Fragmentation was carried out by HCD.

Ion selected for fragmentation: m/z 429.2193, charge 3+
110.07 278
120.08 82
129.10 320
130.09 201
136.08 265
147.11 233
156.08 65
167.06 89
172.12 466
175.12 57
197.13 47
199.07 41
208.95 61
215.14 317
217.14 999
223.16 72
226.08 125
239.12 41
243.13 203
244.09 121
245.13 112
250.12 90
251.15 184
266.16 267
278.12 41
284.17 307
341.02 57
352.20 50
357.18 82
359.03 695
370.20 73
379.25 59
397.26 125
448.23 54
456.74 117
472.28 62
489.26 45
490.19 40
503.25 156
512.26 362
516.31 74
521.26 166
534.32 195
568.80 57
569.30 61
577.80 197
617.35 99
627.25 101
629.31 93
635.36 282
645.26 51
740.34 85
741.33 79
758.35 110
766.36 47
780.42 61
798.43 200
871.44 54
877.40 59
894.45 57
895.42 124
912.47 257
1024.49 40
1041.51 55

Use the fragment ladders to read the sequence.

The neutral mass calculated from the precursor m/z 429.2193 and charge 3+ is 1284.636 Da.

With water plus a proton (19.018) as the starting point, the y ladder from the C-terminus reads:
y1 147.11: +128.09 = K
y2 284.17: +137.06 = H
y3 397.26: +113.09 = L/I
y4 534.32: +137.06 = H
y5 635.36: +101.04 = T
y6 798.43: +163.07 = Y
y7 912.47: +114.04 = N
y8 1041.51: +129.04 = E
Delta (MH+ - last y): 244.13 = a gap that could be F + P, or L/I + M

Sequence with mass gaps: <244.13>ENYTHLHK. I and L are not distinguished.

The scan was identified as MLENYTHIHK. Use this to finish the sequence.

- ML: calculated 244.125, observed 244.13
The whole peptide comes to 1284.628 Da, against 1284.636 measured.

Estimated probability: 99%
Labelled peaks: a2+ (217.14); y8-H2O++ (512.26); y1-H2O+ (129.10); int(LE-CO) (215.14); y2+ (284.17); y5+ (635.36); immonium H (110.07); y2-H2O+ (266.16); immonium Y (136.08); y7+ (912.47); y1+ (147.11); int(LE) (243.13); y1-NH3+ (130.09); y6+ (798.43); y9++ (577.80); y4+ (534.32); int(HI) (251.15); y8++ (521.26); y3+ (397.26); int(EN-H2O) (226.08); int(EN) (244.09); y7++ (456.74); b2+ (245.13); y5-H2O+ (617.35); int(NY-CO) (250.12); int(LEN) (357.18); y4-H2O+ (516.31); int(HI-CO) (223.16); y6-H2O+ (780.42); y9-H2O++ isotope (569.30); y3-H2O+ (379.25); y7-H2O+ (894.45); y9-H2O++ (568.80); y8+ (1041.51); y7-NH3++ (448.23); int(THI) (352.20); int(THIH) (489.26); int(TH) (239.12); int(NY) (278.12); y8-NH3+ (1024.49)